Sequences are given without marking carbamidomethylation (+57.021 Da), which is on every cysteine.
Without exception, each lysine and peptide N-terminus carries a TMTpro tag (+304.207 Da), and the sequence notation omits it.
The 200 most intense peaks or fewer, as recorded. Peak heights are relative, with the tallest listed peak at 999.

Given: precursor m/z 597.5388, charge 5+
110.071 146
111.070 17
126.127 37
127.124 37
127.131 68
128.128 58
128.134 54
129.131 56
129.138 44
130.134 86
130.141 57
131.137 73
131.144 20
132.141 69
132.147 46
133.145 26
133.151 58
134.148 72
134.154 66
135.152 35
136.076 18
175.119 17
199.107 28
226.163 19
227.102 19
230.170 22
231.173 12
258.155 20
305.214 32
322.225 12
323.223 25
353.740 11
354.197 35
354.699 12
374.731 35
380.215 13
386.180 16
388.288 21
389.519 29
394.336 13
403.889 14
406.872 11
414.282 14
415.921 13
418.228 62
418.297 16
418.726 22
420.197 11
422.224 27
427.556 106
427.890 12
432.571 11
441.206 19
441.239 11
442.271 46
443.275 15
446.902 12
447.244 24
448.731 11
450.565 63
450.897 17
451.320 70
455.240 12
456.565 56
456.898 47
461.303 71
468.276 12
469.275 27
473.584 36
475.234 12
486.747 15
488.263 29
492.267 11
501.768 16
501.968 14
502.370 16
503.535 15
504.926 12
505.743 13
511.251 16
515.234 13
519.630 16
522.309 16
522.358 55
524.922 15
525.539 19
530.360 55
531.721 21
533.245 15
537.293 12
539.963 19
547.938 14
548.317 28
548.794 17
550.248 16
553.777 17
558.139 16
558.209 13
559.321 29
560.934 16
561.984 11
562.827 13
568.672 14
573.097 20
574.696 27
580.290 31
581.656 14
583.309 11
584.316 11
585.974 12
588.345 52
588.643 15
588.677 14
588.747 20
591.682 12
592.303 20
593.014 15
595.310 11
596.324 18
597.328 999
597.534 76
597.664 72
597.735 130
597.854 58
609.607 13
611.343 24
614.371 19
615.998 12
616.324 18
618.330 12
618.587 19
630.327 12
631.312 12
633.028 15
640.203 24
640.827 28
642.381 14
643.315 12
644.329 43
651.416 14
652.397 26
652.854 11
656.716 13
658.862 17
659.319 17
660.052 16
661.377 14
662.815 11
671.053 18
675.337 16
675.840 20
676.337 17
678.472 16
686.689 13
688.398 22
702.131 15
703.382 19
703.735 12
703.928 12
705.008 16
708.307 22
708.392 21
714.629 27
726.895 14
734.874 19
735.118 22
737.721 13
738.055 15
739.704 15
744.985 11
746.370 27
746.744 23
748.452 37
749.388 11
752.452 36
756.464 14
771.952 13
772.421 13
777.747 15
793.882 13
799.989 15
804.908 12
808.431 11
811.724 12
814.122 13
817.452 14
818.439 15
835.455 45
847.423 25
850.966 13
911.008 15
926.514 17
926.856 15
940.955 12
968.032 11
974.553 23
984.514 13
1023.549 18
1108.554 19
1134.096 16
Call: HHQQPPHNSLPKPEPEAK (secure)
Modifications: only the fixed ones
Chemical formula: C115[13C]21H214N32[15N]6O36
Share of listed intensity explained: 38%
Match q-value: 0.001
Taxon: Homo sapiens
Precursor neutral mass: 2982.658 Da
Assigned peaks: 110.071 imm(H), 597.735 precursor^5+ isotope, 427.556 b8^3+, 130.134 reporter, 597.534 precursor^5+, 131.137 reporter, 134.148 reporter, 451.320 y1, 132.141 reporter, 127.131 reporter, 134.154 reporter, 418.228 b4^2+, 128.128 reporter, 133.151 reporter, 130.141 reporter, 456.565 b9^3+, 129.131 reporter, 522.358 y2, 128.134 reporter, 456.898 b9^3+ isotope, 132.147 reporter, 442.271 b1, 835.455 b4, 129.138 reporter, 126.127 reporter, 748.452 y4, 127.124 reporter, 752.452 y8^2+, 374.731 y4^2+, 135.152 reporter, 354.197 b3^2+, 305.214 whole tag, 640.827 b8^2+, 133.145 reporter, 974.553 y6, 418.726 b4^2+ isotope, 131.144 reporter, 675.840 b9-NH3^2+, 226.163 y1^2+, 676.337 b9-NH3^2+ isotope, 675.337 b9-H2O^2+, 533.245 internal-PPHNS, 443.275 b1 isotope, 799.989 y9-H2O^2+, 414.282 a1, 501.968 y8^3+, 817.452 b4-H2O, 568.672 y10^3+, 354.699 b3^2+ isotope, 703.928 y7^2+, 427.890 b8^3+ isotope

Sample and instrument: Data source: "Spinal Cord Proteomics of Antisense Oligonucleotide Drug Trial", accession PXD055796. This sample is of Homo sapiens origin. Sample details: run type: fraction series; material: spinal cord tissue; extract: high-pH reversed-phase peptide fraction; fraction: 87. The digestion used trypsin. Mass spectrometer Orbitrap Astral, fragmentation HCD.